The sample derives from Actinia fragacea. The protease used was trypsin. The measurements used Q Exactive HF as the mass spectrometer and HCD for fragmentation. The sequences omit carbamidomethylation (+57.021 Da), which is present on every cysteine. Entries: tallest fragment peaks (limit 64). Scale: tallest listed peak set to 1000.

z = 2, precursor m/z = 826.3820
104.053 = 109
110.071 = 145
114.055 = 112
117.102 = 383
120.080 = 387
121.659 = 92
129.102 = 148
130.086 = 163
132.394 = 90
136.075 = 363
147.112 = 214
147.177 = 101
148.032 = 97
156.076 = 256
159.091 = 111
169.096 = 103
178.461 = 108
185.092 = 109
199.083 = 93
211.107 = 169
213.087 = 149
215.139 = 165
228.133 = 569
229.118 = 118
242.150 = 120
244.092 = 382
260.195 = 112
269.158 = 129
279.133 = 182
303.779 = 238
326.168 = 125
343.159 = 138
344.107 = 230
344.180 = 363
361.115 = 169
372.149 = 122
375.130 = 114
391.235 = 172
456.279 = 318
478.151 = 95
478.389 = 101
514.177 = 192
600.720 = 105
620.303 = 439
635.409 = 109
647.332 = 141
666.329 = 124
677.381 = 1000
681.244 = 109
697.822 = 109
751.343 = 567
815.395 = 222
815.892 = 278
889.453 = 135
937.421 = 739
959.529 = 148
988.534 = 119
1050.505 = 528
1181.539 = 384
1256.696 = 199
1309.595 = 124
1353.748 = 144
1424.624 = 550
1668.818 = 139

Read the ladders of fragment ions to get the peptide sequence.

The 2+ precursor ion, m/z 826.3820, has neutral mass 1650.749 Da.

The y series is read from the C-terminus and starts from water plus a proton (19.018):
y1 147.112: +128.094 = K
y2 260.195: +113.083 = L/I
y3 391.235: +131.040 = M
y5 620.303: +229.068 = a gap that fits D + N (order open)
y6 751.343: +131.040 = M
y7 937.421: +186.078 = W
y8 1050.505: +113.084 = L/I
y9 1181.539: +131.034 = M
y10 1309.595: +128.056 = Q
y11 1424.624: +115.029 = D
Interval from the last y ion to the full peptide (MH+): 227.13 = a gap that fits A + R, or L/I + N, or Q + V (order open)

In the b series, reading runs from the N-terminus and begins at a proton (1.007):
b2 228.133: +227.126 = a gap that fits A + R, or L/I + N, or Q + V (order open)
b3 343.159: +115.026 = D

Partial sequence: <227.126>DQMLWM<229.068>MLK. L stands for leucine or isoleucine, which have the same mass.

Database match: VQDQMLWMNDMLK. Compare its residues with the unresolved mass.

227.126: VQ, 227.127 by calculation
229.068: ND, 229.070 by calculation
Whole peptide: calculated 1650.757 Da, measured 1650.749.

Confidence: 99%
What each peak is: immonium M at 104.053, y(1)-H2O at 129.102, y(1)-NH3 at 130.086, y(1) at 147.112, immonium W at 159.091, b(2)-NH3 at 211.107, b(2) at 228.133, y(2) at 260.195, b(3) at 343.159, int(MND) at 361.115, int(QDQ) at 372.149, int(DQM) at 375.130, y(3) at 391.235, y(5) at 620.303, y(6) at 751.343, y(7) at 937.421, y(8) at 1050.505, y(9) at 1181.539, y(10) at 1309.595, y(11) at 1424.624